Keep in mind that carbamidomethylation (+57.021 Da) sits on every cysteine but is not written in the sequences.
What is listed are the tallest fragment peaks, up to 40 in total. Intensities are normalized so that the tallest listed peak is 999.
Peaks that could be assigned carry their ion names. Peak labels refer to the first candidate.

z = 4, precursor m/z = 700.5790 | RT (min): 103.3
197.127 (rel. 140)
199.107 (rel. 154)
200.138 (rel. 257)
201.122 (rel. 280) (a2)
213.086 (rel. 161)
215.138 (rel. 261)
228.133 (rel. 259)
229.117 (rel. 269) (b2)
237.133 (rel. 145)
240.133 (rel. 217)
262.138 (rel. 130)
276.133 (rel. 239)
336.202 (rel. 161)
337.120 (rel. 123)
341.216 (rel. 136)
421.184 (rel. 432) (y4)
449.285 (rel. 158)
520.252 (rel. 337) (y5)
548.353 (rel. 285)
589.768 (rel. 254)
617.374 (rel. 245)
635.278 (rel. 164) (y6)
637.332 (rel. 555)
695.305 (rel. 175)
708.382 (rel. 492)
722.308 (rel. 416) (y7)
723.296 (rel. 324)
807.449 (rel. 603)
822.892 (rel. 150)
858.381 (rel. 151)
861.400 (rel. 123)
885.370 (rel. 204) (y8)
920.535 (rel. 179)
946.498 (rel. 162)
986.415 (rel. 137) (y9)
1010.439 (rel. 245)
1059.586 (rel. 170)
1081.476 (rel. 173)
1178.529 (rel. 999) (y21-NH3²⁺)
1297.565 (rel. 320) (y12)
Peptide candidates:
- IDPTVTMMQVEEKPDVTYSDVGGCK (90%)
Molecular formula: C118H191N29O43S3
Calculated mass: 2798.2813 Da
Precursor error: +2.0 ppm
Matched intensity: 34%
Source protein: 26S proteasome regulatory subunit 7 (PSMC2, A0A671YF28)
Taxon: Sparus aurata
Order not fixed by the main ion series: I1-D2, P3-K13, P14-V16, G22-K25
Looks chimeric with: VHVLVCVIPASTVSQMDDK (3+), giving b2 237.133, y2 262.138, b3 336.202, b4 449.285, b5 548.353, b6 708.382, y6 723.296, b7 807.449, b8 920.535, y9 1010.439, y10 1081.476

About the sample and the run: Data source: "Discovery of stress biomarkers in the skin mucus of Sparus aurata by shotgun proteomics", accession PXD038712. Organism(s): Sparus aurata. The proteins had been digested by trypsin. Mass spectrometer used: Q Exactive.